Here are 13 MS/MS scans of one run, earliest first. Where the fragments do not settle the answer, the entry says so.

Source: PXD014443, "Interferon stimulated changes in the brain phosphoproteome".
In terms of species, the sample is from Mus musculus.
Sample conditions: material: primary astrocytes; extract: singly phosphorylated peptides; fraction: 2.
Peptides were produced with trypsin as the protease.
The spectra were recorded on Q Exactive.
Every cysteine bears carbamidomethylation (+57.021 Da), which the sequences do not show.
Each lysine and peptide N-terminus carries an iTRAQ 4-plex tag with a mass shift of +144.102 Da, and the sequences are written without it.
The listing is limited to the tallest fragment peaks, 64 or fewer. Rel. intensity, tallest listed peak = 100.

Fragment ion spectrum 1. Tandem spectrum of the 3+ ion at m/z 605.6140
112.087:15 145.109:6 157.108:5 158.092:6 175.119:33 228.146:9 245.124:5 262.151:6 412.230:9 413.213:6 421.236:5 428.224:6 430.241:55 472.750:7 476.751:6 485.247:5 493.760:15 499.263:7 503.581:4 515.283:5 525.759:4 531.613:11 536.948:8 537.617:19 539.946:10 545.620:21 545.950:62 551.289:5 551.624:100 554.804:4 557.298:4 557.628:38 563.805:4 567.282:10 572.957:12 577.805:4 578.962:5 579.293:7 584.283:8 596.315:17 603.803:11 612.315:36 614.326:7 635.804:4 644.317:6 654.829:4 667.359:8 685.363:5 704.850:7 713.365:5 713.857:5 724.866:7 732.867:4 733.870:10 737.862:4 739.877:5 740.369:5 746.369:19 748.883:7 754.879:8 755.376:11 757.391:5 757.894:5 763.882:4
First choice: M(ox)TSERERAPS(ph)PASR
Confidence: 0.90
What each peak is: 430.241 [y4]; 175.119 [y1]; 596.315 [y6-H3PO4]; 112.087 [imm R-NH3]; 572.957 [prec-H3PO4+++]; 412.230 [y4-H2O]; 667.359 [y7-H3PO4]; 584.283 [prec-CH4SO+++]; 499.263 [y5-H3PO4]; 413.213 [y4-NH3]; 476.751 [y9-H3PO4++]; 145.109 [cleaved tag]; 158.092 [y1-NH3]; 644.317 [b10-H3PO4++]; 262.151 [y2]; 245.124 [y2-NH3]; 713.365 [y13-H3PO4++]; 157.108 [y1-H2O]; 525.759 [b7++]; 554.804 [y10-H3PO4++]

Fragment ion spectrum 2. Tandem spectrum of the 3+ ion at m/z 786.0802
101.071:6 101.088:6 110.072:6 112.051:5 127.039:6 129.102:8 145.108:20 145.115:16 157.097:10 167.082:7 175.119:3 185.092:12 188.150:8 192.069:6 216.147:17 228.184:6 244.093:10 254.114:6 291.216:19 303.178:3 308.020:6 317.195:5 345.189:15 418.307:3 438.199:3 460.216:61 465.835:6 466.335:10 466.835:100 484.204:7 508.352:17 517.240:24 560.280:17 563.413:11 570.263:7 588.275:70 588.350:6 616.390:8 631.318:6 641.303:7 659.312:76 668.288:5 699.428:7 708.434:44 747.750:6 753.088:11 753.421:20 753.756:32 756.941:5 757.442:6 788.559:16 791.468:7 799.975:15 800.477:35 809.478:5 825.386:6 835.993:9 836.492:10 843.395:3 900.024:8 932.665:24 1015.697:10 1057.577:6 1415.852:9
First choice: AEDGAAPSPSSET(ph)PKKK
Confidence: 0.98
What each peak is: 466.835 [y4++]; 659.312 [b6]; 588.275 [b5]; 460.216 [b3]; 708.434 [y9-H3PO4++]; 800.477 [y11-H3PO4++]; 753.756 [prec-H3PO4+++ iso1]; 517.240 [b4]; 932.665 [y4]; 753.421 [prec-H3PO4+++]; 145.108 [cleaved tag]; 291.216 [y1]; 216.147 [b1]; 508.352 [y5-H3PO4++]; 560.280 [a5]; 345.189 [b2]; 185.092 [PS internal]; 563.413 [y2]; 1015.697 [y5-H3PO4]; 836.492 [y12-H3PO4++ iso1]; 244.093 [DGA internal]; 157.097 [PS-CO internal]; 835.993 [y12-H3PO4++]; 1415.852 [y9-H3PO4]; 188.150 [a1]; 616.390 [y7-H3PO4++]; 900.024 [y14-H3PO4++]; 570.263 [b5-H2O]; 167.082 [PS-H2O internal]; 641.303 [b6-H2O]; 825.386 [b8-H2O]; 631.318 [a6]; 317.195 [a2]; 843.395 [b8]; 418.307 [y3++]

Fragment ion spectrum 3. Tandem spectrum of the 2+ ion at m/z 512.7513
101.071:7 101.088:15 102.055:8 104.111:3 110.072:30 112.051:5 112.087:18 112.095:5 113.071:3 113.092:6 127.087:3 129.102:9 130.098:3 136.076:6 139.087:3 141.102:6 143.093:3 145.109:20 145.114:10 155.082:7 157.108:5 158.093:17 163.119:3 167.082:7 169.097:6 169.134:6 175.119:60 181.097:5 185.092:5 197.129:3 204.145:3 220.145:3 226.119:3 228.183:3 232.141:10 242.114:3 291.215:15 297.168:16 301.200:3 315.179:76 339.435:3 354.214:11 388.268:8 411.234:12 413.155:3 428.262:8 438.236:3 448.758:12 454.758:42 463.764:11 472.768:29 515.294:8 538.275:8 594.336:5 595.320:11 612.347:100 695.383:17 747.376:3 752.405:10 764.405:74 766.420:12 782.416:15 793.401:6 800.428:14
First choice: ST(ph)PSGPVR
Confidence: 0.99
What each peak is: 612.347 [y6]; 315.179 [b2-H3PO4]; 175.119 [y1]; 145.109 [cleaved tag]; 112.087 [imm R-NH3]; 158.093 [y1-NH3]; 695.383 [y7-H3PO4]; 411.234 [y4-NH3]; 595.320 [y6-NH3]; 463.764 [prec-H3PO4++]; 354.214 [y3-NH3]; 232.141 [b1]; 752.405 [b7-H3PO4]; 428.262 [y4]; 515.294 [y5]; 167.082 [PS-H2O internal]; 155.082 [GP internal]; 169.134 [PV-CO internal]; 594.336 [y6-H2O]; 185.092 [PS internal]; 157.108 [y1-H2O]; 197.129 [PV internal]; 413.155 [b2]; 204.145 [a1]; 127.087 [GP-CO internal]; 242.114 [PSG internal]; 438.236 [PSGPV internal]

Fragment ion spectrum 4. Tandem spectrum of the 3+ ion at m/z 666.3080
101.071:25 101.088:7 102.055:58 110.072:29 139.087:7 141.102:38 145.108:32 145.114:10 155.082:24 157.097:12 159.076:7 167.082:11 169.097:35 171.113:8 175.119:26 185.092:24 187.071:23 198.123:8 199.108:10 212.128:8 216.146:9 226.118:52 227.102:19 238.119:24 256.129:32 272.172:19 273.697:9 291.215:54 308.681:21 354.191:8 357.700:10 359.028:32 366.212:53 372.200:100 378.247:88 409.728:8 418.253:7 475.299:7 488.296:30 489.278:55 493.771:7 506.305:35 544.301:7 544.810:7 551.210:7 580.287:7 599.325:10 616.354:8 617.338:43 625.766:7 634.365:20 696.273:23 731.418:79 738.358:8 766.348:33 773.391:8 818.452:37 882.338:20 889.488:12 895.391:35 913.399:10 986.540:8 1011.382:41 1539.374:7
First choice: ASS(ph)PEGEEPASPQQSK
Confidence: 0.85
Other candidates: AS(ph)SPEGEEPASPQQSK (prob. 0.15)
What each peak is, taking the likeliest candidate: 372.200 [b3-H3PO4]; 378.247 [y2]; 731.418 [y5]; 102.055 [imm E]; 489.278 [y3-NH3]; 291.215 [y1]; 366.212 [y5++]; 226.118 [PQ internal]; 617.338 [y4-NH3]; 1011.382 [b8]; 141.102 [PA-CO internal]; 818.452 [y6]; 506.305 [y3]; 169.097 [PA internal]; 256.129 [PAS internal]; 145.108 [cleaved tag]; 488.296 [y3-H2O]; 101.071 [imm Q]; 185.092 [SP internal]; 238.119 [PAS-H2O internal]; 187.071 [EG internal]; 696.273 [b5]; 308.681 [y4-H2O++]; 634.365 [y4]; 882.338 [b7]; 227.102 [PE internal]; 157.097 [SP-CO internal]; 889.488 [y7]; 167.082 [SP-H2O internal]; 357.700 [y5-NH3++]; 199.108 [PE-CO internal]; 913.399 [b8-H3PO4]; 216.146 [b1]; 198.123 [PQ-CO internal]; 409.728 [y6++]; 616.354 [y4-H2O]; 986.540 [y8]; 159.076 [AS internal]; 493.771 [y8++]

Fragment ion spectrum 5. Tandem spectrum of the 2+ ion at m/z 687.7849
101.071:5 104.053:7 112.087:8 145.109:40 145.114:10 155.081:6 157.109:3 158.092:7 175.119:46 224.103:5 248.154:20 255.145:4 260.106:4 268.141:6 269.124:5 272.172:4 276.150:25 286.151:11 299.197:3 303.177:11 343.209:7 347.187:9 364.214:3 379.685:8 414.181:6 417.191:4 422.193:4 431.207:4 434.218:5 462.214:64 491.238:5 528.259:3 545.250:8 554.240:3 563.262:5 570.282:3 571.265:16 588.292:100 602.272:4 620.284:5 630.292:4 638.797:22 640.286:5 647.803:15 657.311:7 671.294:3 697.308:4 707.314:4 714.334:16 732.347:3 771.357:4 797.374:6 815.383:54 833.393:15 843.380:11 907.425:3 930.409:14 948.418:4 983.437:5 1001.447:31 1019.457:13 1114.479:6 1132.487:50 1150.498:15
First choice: MADTGS(ph)PGMQR
Confidence: 0.99
What each peak is: 588.292 [y5]; 462.214 [b3]; 815.383 [y8-H3PO4]; 175.119 [y1]; 145.109 [cleaved tag]; 1001.447 [y10-H3PO4]; 276.150 [b1]; 638.797 [prec-H3PO4++]; 248.154 [a1]; 571.265 [y5-NH3]; 714.334 [y7-H3PO4]; 930.409 [y9-H3PO4]; 286.151 [y2-NH3]; 843.380 [b8-H3PO4]; 303.177 [y2]; 347.187 [b2]; 112.087 [imm R-NH3]; 545.250 [b4-H2O]; 104.053 [imm M]; 158.092 [y1-NH3]; 657.311 [y6-H3PO4]; 155.081 [PG internal]; 414.181 [PGMQ internal]; 620.284 [b5]; 563.262 [b4]; 434.218 [y3]; 491.238 [y4]; 101.071 [imm Q]; 260.106 [MQ internal]; 417.191 [y3-NH3]; 602.272 [b5-H2O]; 157.109 [y1-H2O]

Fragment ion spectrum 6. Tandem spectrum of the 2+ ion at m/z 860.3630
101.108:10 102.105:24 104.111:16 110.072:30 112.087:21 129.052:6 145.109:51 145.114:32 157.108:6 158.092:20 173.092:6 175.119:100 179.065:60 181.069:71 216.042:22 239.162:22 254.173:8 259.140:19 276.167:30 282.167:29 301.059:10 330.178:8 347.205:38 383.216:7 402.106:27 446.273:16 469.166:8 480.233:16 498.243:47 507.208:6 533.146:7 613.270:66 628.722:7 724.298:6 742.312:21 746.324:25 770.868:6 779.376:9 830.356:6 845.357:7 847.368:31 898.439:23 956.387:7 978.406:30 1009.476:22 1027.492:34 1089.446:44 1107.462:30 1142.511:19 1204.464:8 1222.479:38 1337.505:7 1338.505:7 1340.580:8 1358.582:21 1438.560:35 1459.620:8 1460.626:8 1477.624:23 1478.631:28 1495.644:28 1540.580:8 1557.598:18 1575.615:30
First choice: HTDDEMTGY(ph)VATR
Confidence: 0.80
Other candidates: HTDDEMT(ph)GYVATR (prob. 0.15)
What each peak is, taking the likeliest candidate: 175.119 [y1]; 613.270 [b4]; 145.109 [cleaved tag]; 498.243 [b3]; 1089.446 [y9-H2O]; 1222.479 [y10]; 347.205 [y3]; 1438.560 [y12]; 847.368 [y7]; 110.072 [imm H]; 978.406 [y8]; 1107.462 [y9]; 276.167 [y2]; 282.167 [b1]; 402.106 [TGY(ph) internal]; 746.324 [y6]; 216.042 [imm Y(ph)]; 742.312 [b5]; 112.087 [imm R-NH3]; 158.092 [y1-NH3]; 259.140 [y2-NH3]; 480.233 [b3-H2O]; 446.273 [y4]; 301.059 [GY(ph) internal]; 1204.464 [y10-H2O]; 330.178 [y3-NH3]; 254.173 [a1]; 533.146 [MTGY(ph) internal]; 383.216 [b2]; 628.722 [b9-H2O++]; 1338.505 [y11 iso1]; 1337.505 [y11]; 956.387 [b7-H2O]; 173.092 [AT internal]; 157.108 [y1-H2O]; 724.298 [b5-H2O]; 507.208 [b8-H2O++]

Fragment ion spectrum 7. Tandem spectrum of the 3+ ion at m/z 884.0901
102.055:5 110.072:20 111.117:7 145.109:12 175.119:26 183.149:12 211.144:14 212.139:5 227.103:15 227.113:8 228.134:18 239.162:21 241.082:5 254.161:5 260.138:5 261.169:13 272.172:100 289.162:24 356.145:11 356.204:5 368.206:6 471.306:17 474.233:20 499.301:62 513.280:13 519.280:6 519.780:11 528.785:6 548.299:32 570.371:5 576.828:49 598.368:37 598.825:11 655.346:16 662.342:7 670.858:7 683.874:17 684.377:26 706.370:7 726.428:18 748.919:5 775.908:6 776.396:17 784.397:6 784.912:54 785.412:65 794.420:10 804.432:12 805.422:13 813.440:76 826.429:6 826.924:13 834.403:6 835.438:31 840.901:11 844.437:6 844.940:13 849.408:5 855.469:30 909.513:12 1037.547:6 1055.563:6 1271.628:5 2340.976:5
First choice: GSPIVQEPEEASEPKEESS(ph)PR
Confidence: 0.85
Other candidates: GSPIVQEPEEASEPKEES(ph)SPR (prob. 0.05)
What each peak is, taking the likeliest candidate: 272.172 [y2]; 499.301 [b4]; 598.368 [b5]; 855.469 [b7]; 175.119 [y1]; 289.162 [b2]; 726.428 [b6]; 471.306 [a4]; 261.169 [a2]; 145.109 [cleaved tag]; 356.145 [EPE internal]; 1055.563 [y8-H3PO4]; 368.206 [b3-H2O]; 570.371 [a5]; 849.408 [y14-H3PO4++]; 1271.628 [y10-H3PO4]; 102.055 [imm E]; 254.161 [y2-H2O]

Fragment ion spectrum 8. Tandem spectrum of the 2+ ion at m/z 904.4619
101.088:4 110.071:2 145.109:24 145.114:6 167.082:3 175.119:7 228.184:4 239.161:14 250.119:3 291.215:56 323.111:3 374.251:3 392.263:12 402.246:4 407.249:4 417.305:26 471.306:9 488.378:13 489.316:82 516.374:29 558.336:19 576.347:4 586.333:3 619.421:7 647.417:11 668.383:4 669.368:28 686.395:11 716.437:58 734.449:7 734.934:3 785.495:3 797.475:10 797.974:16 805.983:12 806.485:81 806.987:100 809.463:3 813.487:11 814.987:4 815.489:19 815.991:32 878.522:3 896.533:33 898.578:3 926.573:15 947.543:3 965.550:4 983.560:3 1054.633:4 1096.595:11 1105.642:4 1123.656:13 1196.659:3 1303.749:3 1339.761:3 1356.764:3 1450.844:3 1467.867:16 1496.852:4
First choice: KVMS(ph)PLQS(ph)PTK
Confidence: 0.99
What each peak is: 489.316 [y3]; 716.437 [b4-H3PO4]; 291.215 [y1]; 896.533 [y7-H3PO4]; 516.374 [b2]; 417.305 [b1]; 145.109 [cleaved tag]; 558.336 [y4-H3PO4]; 926.573 [b6-H3PO4]; 488.378 [a2]; 392.263 [y2]; 686.395 [y5-H3PO4]; 647.417 [b3]; 813.487 [b5-H3PO4]; 471.306 [y3-H2O]; 619.421 [a3]; 407.249 [b5-H3PO4++]; 1054.633 [b7-H3PO4]; 374.251 [y2-H2O]

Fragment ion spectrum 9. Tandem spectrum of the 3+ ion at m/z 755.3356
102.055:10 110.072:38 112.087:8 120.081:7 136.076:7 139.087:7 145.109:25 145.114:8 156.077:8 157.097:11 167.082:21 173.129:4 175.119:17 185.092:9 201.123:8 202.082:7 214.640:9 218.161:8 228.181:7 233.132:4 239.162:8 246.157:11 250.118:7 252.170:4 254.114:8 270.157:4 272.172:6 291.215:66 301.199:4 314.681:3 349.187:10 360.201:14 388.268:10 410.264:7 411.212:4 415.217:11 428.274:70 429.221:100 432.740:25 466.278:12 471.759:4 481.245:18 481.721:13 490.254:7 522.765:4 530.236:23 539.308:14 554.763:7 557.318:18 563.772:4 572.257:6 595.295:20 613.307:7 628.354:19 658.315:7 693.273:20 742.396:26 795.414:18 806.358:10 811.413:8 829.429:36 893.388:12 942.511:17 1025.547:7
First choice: TNS(ph)PSIS(ph)PSM(ox)LSNAEHK
Confidence: 0.90
Other candidates: TNS(ph)PS(ph)ISPSM(ox)LSNAEHK (prob. 0.05)
What each peak is, taking the likeliest candidate: 429.221 [b3-H3PO4]; 428.274 [y2]; 291.215 [y1]; 110.072 [imm H]; 829.429 [y6]; 742.396 [y5]; 145.109 [cleaved tag]; 167.082 [PS-H2O internal]; 693.273 [b5-H2O]; 628.354 [y4]; 557.318 [y3]; 942.511 [y7]; 539.308 [y3-H2O]; 360.201 [b2]; 893.388 [b7-H3PO4]; 157.097 [PS-CO internal]; 415.217 [y6++]; 246.157 [b1]; 102.055 [imm E]; 806.358 [b6-H2O]; 214.640 [y2++]; 185.092 [PS internal]; 218.161 [a1]; 811.413 [y6-H2O]; 201.123 [SI internal]; 613.307 [b5-H3PO4]; 1025.547 [y8-CH4SO]; 410.264 [y2-H2O]; 202.082 [SN internal]; 173.129 [SI-CO internal]; 270.157 [y3-H2O++]; 471.759 [y7++]; 314.681 [y4++]

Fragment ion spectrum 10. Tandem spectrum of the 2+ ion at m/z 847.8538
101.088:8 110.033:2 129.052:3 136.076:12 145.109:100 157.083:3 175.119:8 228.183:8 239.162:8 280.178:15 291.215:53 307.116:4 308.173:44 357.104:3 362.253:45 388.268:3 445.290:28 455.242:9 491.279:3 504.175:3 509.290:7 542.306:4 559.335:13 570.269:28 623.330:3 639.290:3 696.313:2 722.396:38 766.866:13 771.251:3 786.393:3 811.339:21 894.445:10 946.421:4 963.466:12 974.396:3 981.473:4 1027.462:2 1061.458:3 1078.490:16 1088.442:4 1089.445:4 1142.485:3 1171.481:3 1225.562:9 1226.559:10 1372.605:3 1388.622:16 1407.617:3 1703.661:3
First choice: YFDS(ph)GDYNM(ox)AK
Confidence: 0.99
What each peak is: 145.109 [cleaved tag]; 291.215 [y1]; 362.253 [y2]; 308.173 [b1]; 722.396 [y5-CH4SO]; 570.269 [b3]; 445.290 [y3-CH4SO]; 811.339 [b6-H3PO4]; 280.178 [a1]; 559.335 [y4-CH4SO]; 136.076 [imm Y]; 894.445 [y7-CH4SO]; 455.242 [b2]; 509.290 [y3]; 1089.445 [b8-H3PO4 iso1]; 1088.442 [b8-H3PO4]; 1142.485 [y9-H3PO4]; 786.393 [y5]; 974.396 [b7-H3PO4]; 623.330 [y4]; 639.290 [b4-H3PO4]; 491.279 [y3-H2O]; 1027.462 [y8-H3PO4]; 696.313 [b5-H3PO4]

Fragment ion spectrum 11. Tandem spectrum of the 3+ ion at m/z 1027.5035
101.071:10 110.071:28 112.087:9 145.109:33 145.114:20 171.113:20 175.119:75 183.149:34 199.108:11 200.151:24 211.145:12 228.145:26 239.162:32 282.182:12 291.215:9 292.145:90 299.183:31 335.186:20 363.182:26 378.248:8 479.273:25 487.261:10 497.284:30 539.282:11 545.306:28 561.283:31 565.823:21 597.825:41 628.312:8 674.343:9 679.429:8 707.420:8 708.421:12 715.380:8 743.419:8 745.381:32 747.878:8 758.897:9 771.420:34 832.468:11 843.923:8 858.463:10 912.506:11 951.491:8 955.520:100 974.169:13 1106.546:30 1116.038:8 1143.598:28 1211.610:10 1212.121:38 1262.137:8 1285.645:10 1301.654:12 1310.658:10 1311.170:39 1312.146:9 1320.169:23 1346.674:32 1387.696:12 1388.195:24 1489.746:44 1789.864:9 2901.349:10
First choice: M(ox)APTPIPTRS(ph)PSDSSTASTPIAEQIER
Confidence: 0.85
Other candidates: something unlisted (prob. 0.15)
What each peak is: 955.520 [y8]; 292.145 [b1]; 175.119 [y1]; 1489.746 [y14]; 597.825 [b10-H3PO4++]; 183.149 [PI-CO internal]; 771.420 [b6]; 145.109 [cleaved tag]; 745.381 [y6]; 561.283 [b4]; 299.183 [b2-CH4SO]; 497.284 [b4-CH4SO]; 1106.546 [y21-H3PO4++]; 545.306 [y4]; 1143.598 [y10]; 363.182 [b2]; 335.186 [a2]; 171.113 [PT-CO internal]; 282.182 [PIA internal]; 211.145 [PI internal]; 539.282 [PIAEQ internal]; 199.108 [PT internal]; 101.071 [imm Q]; 1211.610 [y23-H3PO4++]; 858.463 [y7]; 1310.658 [y25-H3PO4++]; 112.087 [imm R-NH3]; 674.343 [y5]; 707.420 [b6-CH4SO]; 1262.137 [y24-H3PO4++]; 743.419 [a6]

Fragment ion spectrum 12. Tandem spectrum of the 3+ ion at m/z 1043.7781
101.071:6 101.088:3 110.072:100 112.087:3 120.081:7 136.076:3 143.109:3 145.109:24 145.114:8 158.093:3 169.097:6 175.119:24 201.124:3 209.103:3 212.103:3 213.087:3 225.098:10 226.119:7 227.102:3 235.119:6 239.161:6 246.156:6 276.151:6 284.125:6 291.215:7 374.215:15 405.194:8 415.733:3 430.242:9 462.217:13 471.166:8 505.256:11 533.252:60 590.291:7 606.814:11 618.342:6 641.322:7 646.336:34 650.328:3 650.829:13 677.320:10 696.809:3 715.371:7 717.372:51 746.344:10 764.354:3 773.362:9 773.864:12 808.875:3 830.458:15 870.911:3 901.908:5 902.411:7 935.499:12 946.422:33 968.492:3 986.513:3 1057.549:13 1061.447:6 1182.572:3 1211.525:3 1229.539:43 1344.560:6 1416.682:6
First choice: MEGAIAISSAHSMDAADPADAES(ph)SSEGAAR
Confidence: 0.95
Other candidates: MEGAIAISSAHSMDAADPADAESS(ph)SEGAAR (prob. 0.05)
What each peak is, taking the likeliest candidate: 110.072 [imm H]; 533.252 [b4]; 717.372 [b6]; 1229.539 [y13-H3PO4]; 646.336 [b5]; 946.422 [y10-H3PO4]; 175.119 [y1]; 145.109 [cleaved tag]; 830.458 [b7]; 374.215 [y4]; 462.217 [b3]; 1057.549 [b10-H2O]; 773.864 [b14++ iso1]; 505.256 [a4]; 606.814 [b11++]; 225.098 [HS internal]; 746.344 [y8-H3PO4]; 677.320 [y7]; 773.362 [b14++]; 471.166 [HSMD internal]; 405.194 [b2]; 902.411 [b17++ iso1]; 590.291 [y6]; 641.322 [b12-H2O++]; 246.156 [y2]; 618.342 [a5]; 169.097 [PA internal]; 276.151 [b1]; 1061.447 [y11-H3PO4]; 284.125 [ADP internal]; 1344.560 [y14-H3PO4]; 901.908 [b17++]; 213.087 [DP internal]; 650.328 [b12++]; 986.513 [b9-H2O]; 158.093 [y1-NH3]; 209.103 [AH internal]; 201.124 [IS internal]; 112.087 [imm R-NH3]; 808.875 [b15++]; 764.354 [b14-H2O++]

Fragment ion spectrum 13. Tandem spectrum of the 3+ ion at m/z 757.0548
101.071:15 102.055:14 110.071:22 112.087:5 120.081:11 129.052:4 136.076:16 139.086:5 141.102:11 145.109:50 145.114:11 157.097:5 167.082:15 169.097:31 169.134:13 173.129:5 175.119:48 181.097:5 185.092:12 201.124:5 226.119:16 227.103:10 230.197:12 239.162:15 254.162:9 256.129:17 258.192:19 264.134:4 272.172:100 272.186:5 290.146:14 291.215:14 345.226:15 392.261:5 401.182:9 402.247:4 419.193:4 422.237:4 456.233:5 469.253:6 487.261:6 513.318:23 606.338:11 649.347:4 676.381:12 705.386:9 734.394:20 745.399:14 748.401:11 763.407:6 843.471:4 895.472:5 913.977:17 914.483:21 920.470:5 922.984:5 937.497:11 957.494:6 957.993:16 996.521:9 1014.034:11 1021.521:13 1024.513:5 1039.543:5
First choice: LSPAYSLGSLTGAS(ph)PRQSPR
Confidence: 0.50
Other candidates: LSPAYSLGSLTGASPRQS(ph)PR (prob. 0.30); LSPAYSLGS(ph)LTGASPRQSPR (prob. 0.05); something unlisted (prob. 0.15)
What each peak is, taking the likeliest candidate: 272.172 [y2]; 145.109 [cleaved tag]; 175.119 [y1]; 513.318 [b4]; 914.483 [y18-H3PO4++ iso1]; 258.192 [b1]; 256.129 [SPA internal]; 913.977 [y18-H3PO4++]; 136.076 [imm Y]; 101.071 [imm Q]; 345.226 [b2]; 745.399 [b6-H2O]; 676.381 [b5]; 230.197 [a1]; 748.401 [y15-H3PO4++]; 937.497 [y9-H3PO4]; 254.162 [y2-H2O]; 469.253 [y4-H2O]; 763.407 [b6]; 487.261 [y4]; 957.494 [y19-H3PO4++]; 112.087 [imm R-NH3]; 419.193 [SPAY internal]